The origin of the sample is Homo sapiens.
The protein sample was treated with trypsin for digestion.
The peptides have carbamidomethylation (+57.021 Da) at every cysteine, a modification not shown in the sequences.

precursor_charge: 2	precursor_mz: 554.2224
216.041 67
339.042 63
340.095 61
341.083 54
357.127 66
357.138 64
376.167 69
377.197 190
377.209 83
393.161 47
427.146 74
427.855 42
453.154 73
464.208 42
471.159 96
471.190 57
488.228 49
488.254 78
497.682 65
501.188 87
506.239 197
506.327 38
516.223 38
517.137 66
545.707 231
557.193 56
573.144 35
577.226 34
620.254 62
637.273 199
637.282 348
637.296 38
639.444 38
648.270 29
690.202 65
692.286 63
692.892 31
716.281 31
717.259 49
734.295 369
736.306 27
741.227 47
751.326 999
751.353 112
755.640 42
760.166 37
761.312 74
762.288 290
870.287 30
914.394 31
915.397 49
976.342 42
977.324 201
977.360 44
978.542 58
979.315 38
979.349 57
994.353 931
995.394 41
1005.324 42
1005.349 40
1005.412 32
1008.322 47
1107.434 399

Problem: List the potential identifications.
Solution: IY[Phospho]NMEMAR
Match probability: 0.99

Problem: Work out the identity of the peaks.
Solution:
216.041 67 [immonium Y(ph)]
339.042 63 [unassigned]
340.095 61 [unassigned]
341.083 54 [unassigned]
357.127 66 [b(2)]
357.138 64 [unassigned]
376.167 69 [y(6)++]
377.197 190 [y(3)]
377.209 83 [unassigned]
393.161 47 [unassigned]
427.146 74 [unassigned]
427.855 42 [unassigned]
453.154 73 [b(3)-H2O]
464.208 42 [unassigned]
471.159 96 [unassigned]
471.190 57 [unassigned]
488.228 49 [y(4)-H2O]
488.254 78 [unassigned]
497.682 65 [y(7)++]
501.188 87 [unassigned]
506.239 197 [y(4)]
506.327 38 [unassigned]
516.223 38 [unassigned]
517.137 66 [unassigned]
545.707 231 [precursor-NH3++]
557.193 56 [unassigned]
573.144 35 [unassigned]
577.226 34 [unassigned]
620.254 62 [y(5)-NH3]
637.273 199 [unassigned]
637.282 348 [y(5)]
637.296 38 [unassigned]
639.444 38 [unassigned]
648.270 29 [unassigned]
690.202 65 [unassigned]
692.286 63 [unassigned]
692.892 31 [unassigned]
716.281 31 [unassigned]
717.259 49 [unassigned]
734.295 369 [y(6)-NH3]
736.306 27 [unassigned]
741.227 47 [unassigned]
751.326 999 [y(6)]
751.353 112 [unassigned]
755.640 42 [unassigned]
760.166 37 [unassigned]
761.312 74 [unassigned]
762.288 290 [unassigned]
870.287 30 [unassigned]
914.394 31 [unassigned]
915.397 49 [unassigned]
976.342 42 [y(7)-H2O]
977.324 201 [y(7)-NH3]
977.360 44 [unassigned]
978.542 58 [unassigned]
979.315 38 [unassigned]
979.349 57 [unassigned]
994.353 931 [y(7)]
995.394 41 [unassigned]
1005.324 42 [unassigned]
1005.349 40 [unassigned]
1005.412 32 [unassigned]
1008.322 47 [unassigned]
1107.434 399 [precursor]

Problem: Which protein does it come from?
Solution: Small ribosomal subunit protein bS21m (MRPS21, P82921), residues 63 to 70.